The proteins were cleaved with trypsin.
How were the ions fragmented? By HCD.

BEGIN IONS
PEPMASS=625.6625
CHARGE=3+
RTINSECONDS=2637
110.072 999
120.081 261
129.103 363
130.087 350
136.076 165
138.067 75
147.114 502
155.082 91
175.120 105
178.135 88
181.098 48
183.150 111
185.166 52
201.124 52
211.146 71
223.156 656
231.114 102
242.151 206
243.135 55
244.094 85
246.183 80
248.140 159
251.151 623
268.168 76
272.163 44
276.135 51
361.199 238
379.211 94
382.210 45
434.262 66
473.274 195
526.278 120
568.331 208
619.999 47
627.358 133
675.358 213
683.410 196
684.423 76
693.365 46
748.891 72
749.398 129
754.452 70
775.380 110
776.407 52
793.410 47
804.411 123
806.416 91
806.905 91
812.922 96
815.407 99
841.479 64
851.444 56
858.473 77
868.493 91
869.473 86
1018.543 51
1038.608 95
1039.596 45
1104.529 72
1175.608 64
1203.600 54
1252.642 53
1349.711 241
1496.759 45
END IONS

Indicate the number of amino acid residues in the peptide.
Number of residues: 16.

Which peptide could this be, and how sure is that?
HLQFPSFADRLETSVK
Estimated probability: 0.99
Close rivals: -

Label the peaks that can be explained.
110.072 is immonium H, 120.081 is immonium F, 129.103 is y1-H2O, 130.087 is y1-NH3, 147.114 is y1, 223.156 is a2, 242.151 is int LQ, 243.135 is int LE, 246.183 is y2, 248.140 is int QF-CO, 251.151 is b2, 276.135 is int QF, 361.199 is b3-H2O, 379.211 is b3, 434.262 is y4, 526.278 is b4, 619.999 is precursor-NH3^3, 675.358 is y12^2, 748.891 is y13^2, 749.398 is y13^2+i, 804.411 is y14-NH3^2, 806.905 is b14-NH3^2, 812.922 is y14^2, 815.407 is b14^2, 869.473 is y15^2, 1018.543 is y9, 1252.642 is y11, 1349.711 is y12, 1496.759 is y13